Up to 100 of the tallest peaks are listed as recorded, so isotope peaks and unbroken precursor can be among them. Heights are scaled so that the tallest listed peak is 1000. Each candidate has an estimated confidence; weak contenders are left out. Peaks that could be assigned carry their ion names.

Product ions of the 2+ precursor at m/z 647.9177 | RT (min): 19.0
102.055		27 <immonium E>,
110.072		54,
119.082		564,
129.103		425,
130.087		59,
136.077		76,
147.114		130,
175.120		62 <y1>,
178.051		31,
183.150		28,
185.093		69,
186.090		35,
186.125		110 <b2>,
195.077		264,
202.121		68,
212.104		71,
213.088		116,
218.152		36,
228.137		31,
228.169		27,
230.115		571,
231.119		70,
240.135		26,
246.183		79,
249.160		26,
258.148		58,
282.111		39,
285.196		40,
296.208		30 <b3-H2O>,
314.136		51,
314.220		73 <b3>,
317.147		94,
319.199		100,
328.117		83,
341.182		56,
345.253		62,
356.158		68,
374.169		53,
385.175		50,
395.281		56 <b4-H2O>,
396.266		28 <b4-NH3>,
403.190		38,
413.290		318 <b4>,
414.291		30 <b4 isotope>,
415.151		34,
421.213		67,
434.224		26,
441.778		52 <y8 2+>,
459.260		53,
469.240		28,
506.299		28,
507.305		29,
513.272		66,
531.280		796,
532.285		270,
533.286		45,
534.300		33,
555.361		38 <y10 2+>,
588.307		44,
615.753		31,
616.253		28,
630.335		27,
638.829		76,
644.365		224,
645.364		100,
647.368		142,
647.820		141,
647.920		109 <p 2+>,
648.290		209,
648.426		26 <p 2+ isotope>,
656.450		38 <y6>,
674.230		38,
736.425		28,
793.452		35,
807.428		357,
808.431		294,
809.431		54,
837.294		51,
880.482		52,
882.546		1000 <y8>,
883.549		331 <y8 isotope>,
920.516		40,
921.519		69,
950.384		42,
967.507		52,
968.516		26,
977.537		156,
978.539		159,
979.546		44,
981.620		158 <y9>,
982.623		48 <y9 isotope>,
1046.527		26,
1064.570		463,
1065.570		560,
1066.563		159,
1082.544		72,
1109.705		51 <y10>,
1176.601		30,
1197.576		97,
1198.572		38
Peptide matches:
* GKKVPEALAILR	very likely
PTMs: none | Chemical formula: C59H107N17O15 | Monoisotopic mass: 1293.8133 Da | Intensity explained: 22% | Backbone bonds with an ion: 5 of 11 | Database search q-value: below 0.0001 | Organism: Acididesulfobacillus acetoxydans | Residues whose order the peaks leave open: G1-K2, P5-E6, A7-L11
Probable second peptide in the scan: TQSGIYLPDTAK, charge 2, m/z 647.34; its peaks: y1 147.114, y2 218.152, b2 230.115, b3 317.147, y3 319.199, b4 374.169, y4 434.224, y5 531.280, y6 644.365, y7 807.428, y8 920.516, y9 977.537, y10 1064.570

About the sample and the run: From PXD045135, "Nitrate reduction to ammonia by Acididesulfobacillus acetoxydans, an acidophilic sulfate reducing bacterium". The sample derives from Acididesulfobacillus acetoxydans. Sample conditions: strain: DSM 29876; material: cells; medium: anoxic basal medium with glycerol and yeast extract; time: mid-exponential phase; treatment: nitrate as electron acceptor (20 mM nitrate). The enzyme used for digestion was trypsin. Instrument used: Orbitrap Exploris 480. Fragmentation used: HCD.